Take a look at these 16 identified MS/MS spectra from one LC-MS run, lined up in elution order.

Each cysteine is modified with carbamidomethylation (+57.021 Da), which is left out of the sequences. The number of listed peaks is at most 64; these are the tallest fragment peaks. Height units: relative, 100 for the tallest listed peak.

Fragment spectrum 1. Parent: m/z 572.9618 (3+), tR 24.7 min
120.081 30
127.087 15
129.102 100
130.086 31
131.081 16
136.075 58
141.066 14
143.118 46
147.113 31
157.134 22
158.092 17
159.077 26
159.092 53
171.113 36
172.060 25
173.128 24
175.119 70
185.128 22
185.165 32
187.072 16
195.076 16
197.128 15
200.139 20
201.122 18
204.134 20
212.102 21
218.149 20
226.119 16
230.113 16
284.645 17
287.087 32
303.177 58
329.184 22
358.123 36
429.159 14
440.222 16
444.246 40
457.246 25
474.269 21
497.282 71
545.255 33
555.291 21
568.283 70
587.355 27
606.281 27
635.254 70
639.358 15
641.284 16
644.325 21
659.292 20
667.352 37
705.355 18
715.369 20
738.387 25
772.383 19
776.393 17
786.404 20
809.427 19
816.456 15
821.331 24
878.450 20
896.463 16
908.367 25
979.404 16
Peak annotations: 147.113 (y1), 218.149 (y2), 474.269 (y4), 587.355 (y5), 816.456 (y7), 200.139 (b2), 329.184 (b3), 659.292 (b6), 772.383 (b7), 129.102 (y1-H2O), 130.086 (y1-NH3), 201.122 (y2-NH3), 457.246 (y4-NH3), 641.284 (b6-H2O)
Sequence: KAENESLETQLQQAK, 0.99
Explained intensity: 21%
From protein: BHLH domain-containing protein (PTTT1_LOCUS23165, A0A8J9SM20)

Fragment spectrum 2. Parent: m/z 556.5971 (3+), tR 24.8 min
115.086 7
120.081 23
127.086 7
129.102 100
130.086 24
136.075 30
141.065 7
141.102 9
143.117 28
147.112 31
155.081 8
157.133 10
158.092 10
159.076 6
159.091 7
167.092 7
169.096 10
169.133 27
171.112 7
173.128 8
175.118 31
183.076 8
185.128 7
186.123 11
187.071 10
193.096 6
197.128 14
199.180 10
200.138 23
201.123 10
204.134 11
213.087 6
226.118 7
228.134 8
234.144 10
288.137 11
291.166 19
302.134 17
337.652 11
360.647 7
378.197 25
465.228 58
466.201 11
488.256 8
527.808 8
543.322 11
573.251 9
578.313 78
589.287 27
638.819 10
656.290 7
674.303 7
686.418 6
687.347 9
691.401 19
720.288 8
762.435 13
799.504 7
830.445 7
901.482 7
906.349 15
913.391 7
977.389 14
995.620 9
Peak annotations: 147.112 (y1), 234.144 (y2), 291.166 (y3), 378.197 (y4), 465.228 (y5), 578.313 (y6), 691.401 (y7), 762.435 (y8), 200.138 (b2), 573.251 (b5), 720.288 (b6), 360.647 (b6++), 906.349 (b8), 977.389 (b9), 129.102 (y1-H2O), 130.086 (y1-NH3), 656.290 (b6-CH4SO), 913.391 (b9-CH4SO)
Sequence: AKDEEM[+15.9949]ADAILSSGSK, 0.99
Explained intensity: 47%
From protein: Cell division cycle protein 48 (hCdc48, B5Y3R0)

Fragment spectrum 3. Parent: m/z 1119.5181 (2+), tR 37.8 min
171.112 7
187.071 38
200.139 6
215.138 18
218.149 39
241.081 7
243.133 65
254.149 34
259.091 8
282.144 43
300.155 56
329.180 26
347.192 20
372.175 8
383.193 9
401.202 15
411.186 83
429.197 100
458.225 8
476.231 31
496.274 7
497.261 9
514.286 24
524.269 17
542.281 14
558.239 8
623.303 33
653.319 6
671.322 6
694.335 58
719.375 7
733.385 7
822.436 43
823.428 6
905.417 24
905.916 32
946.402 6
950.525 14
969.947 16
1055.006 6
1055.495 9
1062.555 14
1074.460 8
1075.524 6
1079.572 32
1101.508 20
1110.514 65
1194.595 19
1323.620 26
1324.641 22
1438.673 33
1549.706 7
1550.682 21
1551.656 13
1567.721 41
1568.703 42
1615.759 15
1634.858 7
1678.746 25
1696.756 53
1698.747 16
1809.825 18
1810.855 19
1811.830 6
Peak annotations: 218.149 (y2), 347.192 (y3), 476.231 (y4), 623.303 (y5), 694.335 (y6), 822.436 (y7), 950.525 (y8), 1079.572 (y9), 1194.595 (y10), 1323.620 (y11), 1438.673 (y12), 1567.721 (y13), 1696.756 (y14), 1809.825 (y15), 905.417 (y15++), 969.947 (y16++), 1055.006 (y18++), 187.071 (b2), 300.155 (b3), 429.197 (b4), 542.281 (b5), 671.322 (b6), 1615.759 (b14), 200.139 (y2-H2O), 329.180 (y3-H2O), 458.225 (y4-H2O), 1062.555 (y9-NH3), 1549.706 (y13-H2O), 1550.682 (y13-NH3), 1678.746 (y14-H2O), 282.144 (b3-H2O), 411.186 (b4-H2O), 524.269 (b5-H2O), 653.319 (b6-H2O), 401.202 (a4), 514.286 (a5), 1110.514 (prec-H2O++), 171.112 (int. GL), 215.138 (int. LE-CO), 241.081 (int. EE-H2O), 243.133 (int. LE), 259.091 (int. EE), 372.175 (int. EIE), 905.916 (y15++ isotope)
Sequence: EGLEIEEDEDEKKAFEEAK, 0.99
Explained intensity: 83%
From protein: Heat shock protein 90 (Q5DK78)

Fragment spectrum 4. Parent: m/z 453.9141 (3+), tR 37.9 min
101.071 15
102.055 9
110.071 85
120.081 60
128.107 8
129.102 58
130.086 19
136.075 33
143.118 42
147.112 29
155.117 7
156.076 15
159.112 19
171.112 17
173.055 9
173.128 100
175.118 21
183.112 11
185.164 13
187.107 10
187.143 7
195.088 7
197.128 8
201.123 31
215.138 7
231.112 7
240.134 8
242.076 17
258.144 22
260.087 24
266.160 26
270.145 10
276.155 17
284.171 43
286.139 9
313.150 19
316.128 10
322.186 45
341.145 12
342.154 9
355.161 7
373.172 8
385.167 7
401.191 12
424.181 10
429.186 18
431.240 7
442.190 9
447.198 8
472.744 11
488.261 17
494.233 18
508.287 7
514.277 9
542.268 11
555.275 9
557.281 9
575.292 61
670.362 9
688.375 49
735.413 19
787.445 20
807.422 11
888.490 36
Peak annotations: 147.112 (y1), 284.171 (y2), 431.240 (y3), 488.261 (y4), 575.292 (y5), 688.375 (y6), 787.445 (y7), 888.490 (y8), 171.112 (b2), 286.139 (b3), 373.172 (b4), 129.102 (y1-H2O), 130.086 (y1-NH3), 266.160 (y2-H2O), 557.281 (y5-H2O), 670.362 (y6-H2O), 355.161 (b4-H2O), 555.275 (b6-H2O), 143.118 (a2), 258.144 (a3), 159.112 (int. SV-CO), 173.055 (int. GD), 173.128 (int. VT-CO), 183.112 (int. VT-H2O), 187.107 (int. SV), 201.123 (int. VT), 242.076 (int. GDS-H2O), 260.087 (int. GDS), 342.154 (int. GFH), 429.186 (int. SGFH), 110.071 (H immonium), 120.081 (F immonium)
Sequence: IGDSVTVISGFHK, 0.99
Explained intensity: 69%
From protein: Large ribosomal subunit protein uL24c (rpl24, A0T0J0)

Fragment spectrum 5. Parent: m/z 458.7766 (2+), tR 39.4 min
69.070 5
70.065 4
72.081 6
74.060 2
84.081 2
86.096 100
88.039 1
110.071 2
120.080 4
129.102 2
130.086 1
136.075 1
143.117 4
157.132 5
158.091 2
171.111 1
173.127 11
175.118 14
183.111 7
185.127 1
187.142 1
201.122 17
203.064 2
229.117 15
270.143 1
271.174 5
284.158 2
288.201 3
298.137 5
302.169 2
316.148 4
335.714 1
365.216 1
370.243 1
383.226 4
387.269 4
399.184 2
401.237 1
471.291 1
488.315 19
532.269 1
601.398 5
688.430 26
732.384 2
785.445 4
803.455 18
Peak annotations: 175.118 (y1), 288.201 (y2), 387.269 (y3), 488.315 (y4), 601.398 (y5), 688.430 (y6), 803.455 (y7), 229.117 (b2), 316.148 (b3), 158.091 (y1-NH3), 271.174 (y2-NH3), 370.243 (y3-NH3), 471.291 (y4-NH3), 335.714 (y6-H2O++), 785.445 (y7-H2O), 298.137 (b3-H2O), 201.122 (a2), 203.064 (int. DS), 284.158 (int. SIT-H2O), 302.169 (int. SIT), 401.237 (int. SITV), 72.081 (V immonium), 74.060 (T immonium), 86.096 (L/I immonium), 88.039 (D immonium)
Sequence: IDSITVLR, 0.99
Explained intensity: 80%
From protein: Large ribosomal subunit protein bL19c (rpl19, A0T0C7)

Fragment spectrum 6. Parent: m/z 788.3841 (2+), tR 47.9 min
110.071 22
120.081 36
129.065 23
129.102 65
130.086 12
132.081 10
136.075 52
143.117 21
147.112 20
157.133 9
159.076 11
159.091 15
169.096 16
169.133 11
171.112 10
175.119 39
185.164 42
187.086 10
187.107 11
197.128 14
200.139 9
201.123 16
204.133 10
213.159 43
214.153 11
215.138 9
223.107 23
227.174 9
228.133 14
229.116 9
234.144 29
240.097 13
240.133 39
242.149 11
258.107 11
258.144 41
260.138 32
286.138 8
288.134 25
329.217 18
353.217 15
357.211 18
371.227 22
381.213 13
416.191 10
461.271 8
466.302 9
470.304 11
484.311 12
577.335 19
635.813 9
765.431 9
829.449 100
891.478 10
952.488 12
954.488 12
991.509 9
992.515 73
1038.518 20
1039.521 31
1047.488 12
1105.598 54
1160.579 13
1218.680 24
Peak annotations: 147.112 (y1), 234.144 (y2), 461.271 (y4), 1047.488 (y9), 1160.579 (y10), 288.134 (b2), 416.191 (b3), 129.102 (y1-H2O), 130.086 (y1-NH3), 635.813 (y11-H2O++), 260.138 (a2), 159.091 (W immonium)
Sequence: TWQLDQDDIQVSK, 0.90
Explained intensity: 18%
From protein: Ubiquitin carboxyl-terminal hydrolase (PHATRDRAFT_18008, B7FRR1)

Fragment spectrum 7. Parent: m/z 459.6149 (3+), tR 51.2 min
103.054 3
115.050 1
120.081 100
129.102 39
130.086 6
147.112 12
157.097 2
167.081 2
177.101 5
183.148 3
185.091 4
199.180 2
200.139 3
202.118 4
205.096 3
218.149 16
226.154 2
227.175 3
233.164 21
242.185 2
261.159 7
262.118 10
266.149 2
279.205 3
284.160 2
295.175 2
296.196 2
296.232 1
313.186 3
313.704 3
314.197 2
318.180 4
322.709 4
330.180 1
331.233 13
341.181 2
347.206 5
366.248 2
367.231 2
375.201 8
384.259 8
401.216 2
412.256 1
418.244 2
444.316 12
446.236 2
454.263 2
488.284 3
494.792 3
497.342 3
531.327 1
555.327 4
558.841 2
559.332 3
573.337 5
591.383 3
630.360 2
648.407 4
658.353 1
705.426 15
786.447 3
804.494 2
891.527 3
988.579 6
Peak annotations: 147.112 (y1), 218.149 (y2), 331.233 (y3), 444.316 (y4), 591.383 (y5), 296.196 (y5++), 648.407 (y6), 705.426 (y7), 804.494 (y8), 891.527 (y9), 988.579 (y10), 494.792 (y10++), 558.841 (y11++), 261.159 (b2), 573.337 (b5), 786.447 (b8), 129.102 (y1-H2O), 130.086 (y1-NH3), 200.139 (y2-H2O), 555.327 (b5-H2O), 233.164 (a2), 115.050 (int. GG), 157.097 (int. VG), 167.081 (int. PS-H2O), 177.101 (int. GF-CO), 185.091 (int. PS), 199.180 (int. LL-CO), 205.096 (int. GF), 226.154 (int. KP), 227.175 (int. LL), 242.185 (int. LK), 262.118 (int. GGF), 266.149 (int. PSV-H2O), 284.160 (int. PSV), 295.175 (int. KPS-H2O), 313.186 (int. KPS), 318.180 (int. GFL), 341.181 (int. PSVG), 375.201 (int. GGFL), 412.256 (int. KPSV), 120.081 (F immonium)
Sequence: FLKPSVGGFLLAK, 0.99
Explained intensity: 85%
From protein: Phosphoglycerate kinase (PGK1, Q9M7P7)

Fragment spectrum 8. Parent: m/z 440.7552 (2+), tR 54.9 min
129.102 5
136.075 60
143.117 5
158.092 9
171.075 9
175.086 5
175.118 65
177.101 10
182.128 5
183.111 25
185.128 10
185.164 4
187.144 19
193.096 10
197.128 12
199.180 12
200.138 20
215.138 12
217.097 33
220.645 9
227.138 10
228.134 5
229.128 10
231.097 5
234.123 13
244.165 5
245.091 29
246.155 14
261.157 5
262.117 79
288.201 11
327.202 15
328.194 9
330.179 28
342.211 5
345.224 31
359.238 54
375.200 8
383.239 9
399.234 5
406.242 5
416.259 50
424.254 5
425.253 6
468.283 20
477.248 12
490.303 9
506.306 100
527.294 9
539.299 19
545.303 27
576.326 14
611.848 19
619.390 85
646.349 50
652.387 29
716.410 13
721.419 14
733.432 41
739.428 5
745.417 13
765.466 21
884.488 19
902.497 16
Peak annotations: 175.118 (y1), 288.201 (y2), 506.306 (y4), 733.432 (y6), 261.157 (b2), 375.200 (b3), 158.092 (y1-NH3), 716.410 (y6-NH3)
Sequence: FLNAFIR, 0.85 or FLNFAIR, 0.10
Explained intensity: 20%
From protein: Helicase ATP-binding domain-containing protein (PHATRDRAFT_42940, B7FQ34)

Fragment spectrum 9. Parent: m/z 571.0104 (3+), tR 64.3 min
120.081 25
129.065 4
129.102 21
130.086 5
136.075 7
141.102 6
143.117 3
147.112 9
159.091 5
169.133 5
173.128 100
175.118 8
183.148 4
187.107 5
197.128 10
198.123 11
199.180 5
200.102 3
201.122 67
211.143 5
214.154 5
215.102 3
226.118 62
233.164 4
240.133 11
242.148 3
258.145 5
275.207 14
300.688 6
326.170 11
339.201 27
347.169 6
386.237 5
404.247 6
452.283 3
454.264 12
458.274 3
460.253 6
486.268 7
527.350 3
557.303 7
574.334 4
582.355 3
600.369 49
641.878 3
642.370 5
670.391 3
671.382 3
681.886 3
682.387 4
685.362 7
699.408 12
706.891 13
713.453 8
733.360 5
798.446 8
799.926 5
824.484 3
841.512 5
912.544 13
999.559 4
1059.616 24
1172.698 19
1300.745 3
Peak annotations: 147.112 (y1), 275.207 (y2), 404.247 (y3), 600.369 (y5), 300.688 (y5++), 713.453 (y6), 841.512 (y7), 912.544 (y8), 1059.616 (y9), 1172.698 (y10), 1300.745 (y11), 699.408 (y12++), 201.122 (b2), 129.102 (y1-H2O), 130.086 (y1-NH3), 386.237 (y3-H2O), 582.355 (y5-H2O), 824.484 (y7-NH3), 641.878 (y11-H2O++), 642.370 (y11-NH3++), 173.128 (a2), 169.133 (int. PV-CO), 183.148 (int. LP-CO), 197.128 (int. PV), 198.123 (int. PQ-CO), 200.102 (int. AQ), 211.143 (int. LP), 214.154 (int. QI-CO), 226.118 (int. PQ), 240.133 (int. EK-H2O), 242.148 (int. QI), 258.145 (int. EK), 326.170 (int. PVE), 339.201 (int. LPQ), 347.169 (int. FAQ), 452.283 (int. LLPQ), 454.264 (int. PVEK), 460.253 (int. QIFA), 486.268 (int. PQIF), 557.303 (int. PQIFA), 685.362 (int. PQIFAQ), 120.081 (F immonium)
Sequence: SLLPQIFAQLPVEKK, 0.99
Explained intensity: 85%
From protein: ABC transporter domain-containing protein (PHATRDRAFT_27838, B7G0T6)

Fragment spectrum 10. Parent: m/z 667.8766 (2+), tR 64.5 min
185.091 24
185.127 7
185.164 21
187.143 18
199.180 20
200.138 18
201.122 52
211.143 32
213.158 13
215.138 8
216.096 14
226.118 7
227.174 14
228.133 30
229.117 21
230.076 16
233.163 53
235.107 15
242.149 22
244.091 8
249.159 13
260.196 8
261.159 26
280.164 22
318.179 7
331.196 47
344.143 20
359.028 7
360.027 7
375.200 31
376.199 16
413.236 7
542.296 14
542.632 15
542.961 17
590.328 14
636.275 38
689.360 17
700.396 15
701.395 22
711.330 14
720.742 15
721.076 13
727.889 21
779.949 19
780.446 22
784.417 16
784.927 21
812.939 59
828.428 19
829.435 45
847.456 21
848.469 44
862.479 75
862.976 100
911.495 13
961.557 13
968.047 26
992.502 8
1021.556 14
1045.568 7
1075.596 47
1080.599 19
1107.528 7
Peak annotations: 331.196 (y3), 700.396 (y7), 847.456 (y8), 261.159 (b2), 375.200 (b3), 689.360 (b6-NH3), 233.163 (a2)
Sequence: FLNLFAQGLPSK, 0.90
Explained intensity: 15%
From protein: NIPSNAP domain-containing protein (PTTT1_LOCUS36386, A0A8J9TSN9)

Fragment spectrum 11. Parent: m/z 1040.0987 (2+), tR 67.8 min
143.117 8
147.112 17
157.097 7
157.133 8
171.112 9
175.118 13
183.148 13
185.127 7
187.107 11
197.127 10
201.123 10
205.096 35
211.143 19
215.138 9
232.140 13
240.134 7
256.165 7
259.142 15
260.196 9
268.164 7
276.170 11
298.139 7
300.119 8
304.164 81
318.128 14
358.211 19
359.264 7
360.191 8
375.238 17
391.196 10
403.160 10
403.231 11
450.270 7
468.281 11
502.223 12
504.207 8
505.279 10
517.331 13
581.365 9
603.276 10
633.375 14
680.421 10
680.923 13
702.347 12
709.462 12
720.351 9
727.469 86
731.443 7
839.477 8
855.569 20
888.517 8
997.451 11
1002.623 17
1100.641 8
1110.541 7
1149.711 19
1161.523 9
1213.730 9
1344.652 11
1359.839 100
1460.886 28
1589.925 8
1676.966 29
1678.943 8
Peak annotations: 147.112 (y1), 260.196 (y2), 359.264 (y3), 517.331 (y5), 727.469 (y7), 855.569 (y8), 1002.623 (y9), 1149.711 (y10), 1359.839 (y12), 680.421 (y12++), 1460.886 (y13), 1589.925 (y14), 1676.966 (y15), 888.517 (y16++), 205.096 (b2), 304.164 (b3), 403.231 (b4), 720.351 (b7), 709.462 (y7-H2O), 702.347 (b7-H2O), 276.170 (a3), 375.238 (a4), 143.117 (int. IG-CO), 157.097 (int. GV), 171.112 (int. IG), 183.148 (int. PI-CO), 187.107 (int. VS), 201.123 (int. TV), 211.143 (int. PI), 256.165 (int. GVV), 268.164 (int. PIG), 300.119 (int. SET-H2O), 318.128 (int. SET), 358.211 (int. PIF), 468.281 (int. PIGTV), 505.279 (int. PIFF), 581.365 (int. PIGTVI), 633.375 (int. PIFFK), 680.923 (y12++ isotope)
Sequence: FGVVSETPIFFKPIGTVIK, 0.99
Explained intensity: 76%
From protein: Protein fucoxanthin chlorophyll a/c protein (Lhcr6, B7G4U8)

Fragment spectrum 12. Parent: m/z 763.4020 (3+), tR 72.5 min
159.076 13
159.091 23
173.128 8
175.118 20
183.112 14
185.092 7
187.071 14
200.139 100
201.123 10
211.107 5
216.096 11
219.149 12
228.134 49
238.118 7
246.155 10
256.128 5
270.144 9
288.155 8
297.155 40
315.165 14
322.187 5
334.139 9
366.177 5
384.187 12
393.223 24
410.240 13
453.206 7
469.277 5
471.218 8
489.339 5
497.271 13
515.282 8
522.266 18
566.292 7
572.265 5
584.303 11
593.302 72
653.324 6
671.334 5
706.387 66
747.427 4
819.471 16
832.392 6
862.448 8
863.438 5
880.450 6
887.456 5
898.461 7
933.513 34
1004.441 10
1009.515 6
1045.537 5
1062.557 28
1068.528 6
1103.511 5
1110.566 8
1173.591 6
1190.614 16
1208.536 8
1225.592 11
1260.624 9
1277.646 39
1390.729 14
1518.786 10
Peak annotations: 175.118 (y1), 246.155 (y2), 393.223 (y3), 522.266 (y4), 593.302 (y5), 297.155 (y5++), 706.387 (y6), 819.471 (y7), 410.240 (y7++), 933.513 (y8), 1062.557 (y9), 1190.614 (y10), 1277.646 (y11), 1390.729 (y12), 1518.786 (y14), 887.456 (y17++), 228.134 (b2), 315.165 (b3), 515.282 (b5), 898.461 (b10), 1045.537 (y9-NH3), 1173.591 (y10-NH3), 1260.624 (y11-NH3), 211.107 (b2-NH3), 497.271 (b5-H2O), 880.450 (b10-H2O), 200.139 (a2), 159.076 (int. SA), 173.128 (int. IS-CO), 183.112 (int. IS-H2O), 185.092 (int. SP), 201.123 (int. IS), 216.096 (int. SQ), 238.118 (int. PSA-H2O), 256.128 (int. PSA), 270.144 (int. SIS-H2O), 288.155 (int. SIS), 384.187 (int. PSAGA)
Sequence: NISISPSAGALSQENLIAEFAR, 0.98
Explained intensity: 79%
From protein: EF-hand domain-containing protein (PHATRDRAFT_54954, B7G8H4)
Probably co-isolated: GEFVGDFRNDAIDFGWDTFDEETKLK, charge 4, m/z 763.61; its peaks: 187.071 (b2), 334.139 (b3), 489.339 (y4), 747.427 (y6), 862.448 (y7), 1009.515 (y8), 1110.566 (y9), 1208.536 (b11), 1225.592 (y10)

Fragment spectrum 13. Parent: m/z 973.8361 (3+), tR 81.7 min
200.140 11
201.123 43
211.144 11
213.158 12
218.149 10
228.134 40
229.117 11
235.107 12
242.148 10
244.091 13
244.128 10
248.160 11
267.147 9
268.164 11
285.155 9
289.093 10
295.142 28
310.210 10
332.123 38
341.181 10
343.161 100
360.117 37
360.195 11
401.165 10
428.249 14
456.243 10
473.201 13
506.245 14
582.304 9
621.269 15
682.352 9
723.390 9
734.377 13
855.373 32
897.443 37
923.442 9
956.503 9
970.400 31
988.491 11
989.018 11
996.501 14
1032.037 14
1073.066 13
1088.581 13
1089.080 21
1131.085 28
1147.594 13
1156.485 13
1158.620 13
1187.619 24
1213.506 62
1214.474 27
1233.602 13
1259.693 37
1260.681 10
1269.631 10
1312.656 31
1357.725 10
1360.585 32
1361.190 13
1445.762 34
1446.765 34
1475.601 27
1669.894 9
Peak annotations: 218.149 (y2), 1259.693 (y11), 1445.762 (y12), 723.390 (y12++), 1032.037 (y18++), 1088.581 (y19++), 228.134 (b2), 343.161 (b3), 456.243 (b4), 201.123 (y2-NH3), 1669.894 (y14-NH3), 200.140 (a2), 428.249 (a4), 1089.080 (y19++ isotope), 1446.765 (y12 isotope)
Sequence: LNDLCQISSTTQLWTETILNRVDAK, 0.90
Explained intensity: 32%
From protein: Aminotransferase class I/classII large domain-containing protein (PTTT1_LOCUS54659, A0A8J9T849)

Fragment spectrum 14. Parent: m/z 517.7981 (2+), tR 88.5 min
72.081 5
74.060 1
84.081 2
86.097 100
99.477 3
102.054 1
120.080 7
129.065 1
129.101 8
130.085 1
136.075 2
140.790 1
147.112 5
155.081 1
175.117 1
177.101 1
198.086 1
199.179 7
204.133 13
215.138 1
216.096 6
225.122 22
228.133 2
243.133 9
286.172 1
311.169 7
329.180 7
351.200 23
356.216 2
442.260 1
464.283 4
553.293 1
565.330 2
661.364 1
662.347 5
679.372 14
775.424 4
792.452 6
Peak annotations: 147.112 (y1), 204.133 (y2), 351.200 (y3), 464.283 (y4), 565.330 (y5), 679.372 (y6), 792.452 (y7), 243.133 (b2), 356.216 (b3), 129.101 (y1-H2O), 130.085 (y1-NH3), 661.364 (y6-H2O), 662.347 (y6-NH3), 775.424 (y7-NH3), 225.122 (b2-H2O), 553.293 (b5-H2O), 102.054 (a1), 215.138 (a2), 198.086 (int. NT-H2O), 216.096 (int. NT), 228.133 (int. LN), 311.169 (int. LNT-H2O), 329.180 (int. LNT), 442.260 (int. LLNT), 74.060 (T immonium), 84.081 (K-NH3 immonium), 86.097 (L/I immonium), 120.080 (F immonium)
Sequence: [+42.0106]-SLLNTIFGK, 0.99
Explained intensity: 91%
From protein: RRM domain-containing protein (PTTT1_LOCUS13175, A0A8J9X4W6)

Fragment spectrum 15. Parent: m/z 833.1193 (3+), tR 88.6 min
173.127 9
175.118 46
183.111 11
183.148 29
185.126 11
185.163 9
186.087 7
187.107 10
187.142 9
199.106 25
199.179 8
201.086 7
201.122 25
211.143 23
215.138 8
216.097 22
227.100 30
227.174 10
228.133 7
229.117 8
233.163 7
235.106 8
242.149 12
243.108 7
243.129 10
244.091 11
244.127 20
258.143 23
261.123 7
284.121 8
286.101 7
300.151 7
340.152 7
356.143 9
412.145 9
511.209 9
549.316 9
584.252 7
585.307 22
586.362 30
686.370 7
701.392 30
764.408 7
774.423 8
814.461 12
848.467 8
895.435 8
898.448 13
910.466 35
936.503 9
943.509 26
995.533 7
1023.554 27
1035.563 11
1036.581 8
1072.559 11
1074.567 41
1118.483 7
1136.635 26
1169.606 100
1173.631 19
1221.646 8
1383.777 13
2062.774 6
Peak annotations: 175.118 (y1), 586.362 (y5), 701.392 (y6), 814.461 (y7), 943.509 (y8), 1072.559 (y9), 1169.606 (y10), 585.307 (y10++), 187.107 (b2), 686.370 (b7), 898.448 (b9-H2O), 356.143 (int. PEE), 584.252 (int. PEEID)
Sequence: VSTEGVIETVVTLPEEIDAIQVR, 0.90
Explained intensity: 33%
From protein: Phytase-like domain-containing protein (PHATRDRAFT_47612, B7G4A0)

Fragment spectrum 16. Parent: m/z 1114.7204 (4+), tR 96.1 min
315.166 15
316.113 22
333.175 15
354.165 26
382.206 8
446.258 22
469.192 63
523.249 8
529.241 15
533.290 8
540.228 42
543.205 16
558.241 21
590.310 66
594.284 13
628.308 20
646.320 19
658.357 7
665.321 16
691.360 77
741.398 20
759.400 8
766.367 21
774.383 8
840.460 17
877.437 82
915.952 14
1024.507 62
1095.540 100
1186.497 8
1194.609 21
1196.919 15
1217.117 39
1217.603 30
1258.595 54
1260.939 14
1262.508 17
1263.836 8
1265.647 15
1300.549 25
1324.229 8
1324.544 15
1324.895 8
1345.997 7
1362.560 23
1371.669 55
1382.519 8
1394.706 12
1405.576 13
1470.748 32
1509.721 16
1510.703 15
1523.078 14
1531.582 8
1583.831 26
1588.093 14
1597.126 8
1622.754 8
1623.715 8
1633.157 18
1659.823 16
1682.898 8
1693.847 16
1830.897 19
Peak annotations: 333.175 (y3), 446.258 (y4), 533.290 (y5), 590.310 (y6), 691.360 (y7), 877.437 (y8), 1024.507 (y9), 1095.540 (y10), 1194.609 (y11), 1265.647 (y12), 1509.721 (y14), 1693.847 (y16), 1830.897 (y17), 915.952 (y17++), 1262.508 (y34+++), 558.241 (b5), 1531.582 (b27++), 315.166 (y3-H2O), 354.165 (b3-H2O), 469.192 (b4-H2O), 540.228 (b5-H2O), 1523.078 (b27-NH3++), 316.113 (int. EDA)
Sequence: ELEDALDDCDRGCDTADCNDDAVHALDEAVAFWTGSLEGK, 0.90
Explained intensity: 52%
From protein: Iron starvation induced protein (ISIP2A, B7FYL2)
Probably co-isolated: TVGAAM[+15.9949]VLVLYSEITAAFNDK, charge 2, m/z 1115.08; its peaks: 523.249 (y4), 594.284 (y5), 646.320 (b7), 665.321 (y6), 759.400 (b8), 766.367 (y7), 1258.595 (y11), 1371.669 (y12), 1470.748 (y13), 1583.831 (y14), 1682.898 (y15)

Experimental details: Sample species: Phaeodactylum tricornutum. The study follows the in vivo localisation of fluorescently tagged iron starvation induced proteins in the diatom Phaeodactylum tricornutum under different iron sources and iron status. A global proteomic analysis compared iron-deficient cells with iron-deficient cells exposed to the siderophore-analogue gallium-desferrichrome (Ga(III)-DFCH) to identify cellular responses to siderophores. Sample conditions: material: cells. The peptides result from digestion with trypsin. The experiment used Q Exactive Plus as its mass spectrometer.